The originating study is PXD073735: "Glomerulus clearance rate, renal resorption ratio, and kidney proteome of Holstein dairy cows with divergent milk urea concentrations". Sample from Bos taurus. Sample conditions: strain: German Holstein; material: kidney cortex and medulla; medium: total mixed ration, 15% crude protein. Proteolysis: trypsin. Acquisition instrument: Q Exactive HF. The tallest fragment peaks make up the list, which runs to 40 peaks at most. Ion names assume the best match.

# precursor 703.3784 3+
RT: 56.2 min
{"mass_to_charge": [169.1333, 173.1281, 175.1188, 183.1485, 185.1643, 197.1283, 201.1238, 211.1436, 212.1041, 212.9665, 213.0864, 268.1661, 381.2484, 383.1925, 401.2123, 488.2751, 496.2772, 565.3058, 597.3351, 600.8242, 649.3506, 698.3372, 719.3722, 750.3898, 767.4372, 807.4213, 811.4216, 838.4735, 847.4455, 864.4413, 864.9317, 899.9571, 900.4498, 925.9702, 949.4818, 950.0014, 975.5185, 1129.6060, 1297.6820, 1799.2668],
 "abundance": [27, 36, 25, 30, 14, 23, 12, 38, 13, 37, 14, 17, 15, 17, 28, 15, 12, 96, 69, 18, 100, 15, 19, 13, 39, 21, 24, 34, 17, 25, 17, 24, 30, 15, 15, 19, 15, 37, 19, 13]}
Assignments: 175.1188 y1; 401.2123 y3; 597.3351 y5; 767.4372 y7; 838.4735 y8; 975.5185 y9; 488.2751 y9^2+; 1129.6060 y11; 565.3058 y11^2+; 600.8242 y12^2+; 1297.6820 y13; 649.3506 y13^2+; 750.3898 y15^2+; 864.4413 y17^2+; 899.9571 y18^2+; 949.4818 y19^2+; 211.1436 b2; 381.2484 b4; 496.2772 b5; 811.4216 b8; 183.1485 a2; 169.1333 internal PV-CO; 173.1281 internal LS-CO; 197.1283 internal PV; 201.1238 internal LS; 213.0864 internal DP; 268.1661 internal PVA; 383.1925 internal PVAD
Match: LPVADLSDPAPGHAGLPVPER
Confidence: 99%
PTMs: none | Precursor mass error: +3.4 ppm | Share of listed intensity explained: 79% | Bond coverage: 14 of 20 | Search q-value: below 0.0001 | Protein: Cardiotrophin-1 (CTF1, A0A3Q1LWW2) | Position in protein: 151-171 | Order not shown by the fragments: L1-P2, S7-D8, P11-G12, G15-L16, P17-V18, P19-E20